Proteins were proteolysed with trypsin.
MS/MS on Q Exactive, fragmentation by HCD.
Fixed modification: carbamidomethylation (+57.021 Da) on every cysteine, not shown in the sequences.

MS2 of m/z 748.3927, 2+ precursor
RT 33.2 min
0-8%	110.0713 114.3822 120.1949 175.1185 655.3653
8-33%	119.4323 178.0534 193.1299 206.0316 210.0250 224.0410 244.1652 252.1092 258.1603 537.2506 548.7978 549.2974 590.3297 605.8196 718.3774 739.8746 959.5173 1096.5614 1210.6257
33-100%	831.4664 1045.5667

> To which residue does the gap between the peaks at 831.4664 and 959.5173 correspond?
Gap of 128.0509 observed, consistent with residue mass 128.0586 for glutamine (Q).

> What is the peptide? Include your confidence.
WVNHQLQSAGVTR, 99%

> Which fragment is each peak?
imm(H) = 110.0713, y1 = 175.1185, internal NH = 252.1092, a2 = 258.1603, b4 = 537.2506, y10(2+) = 548.7978, y10(2+) iso1 = 549.2974, y6 = 590.3297, y11(2+) = 605.8196, y12(2+) = 655.3653, y7 = 718.3774, p-17(2+) = 739.8746, y8 = 831.4664, y9 = 959.5173, y11 = 1210.6257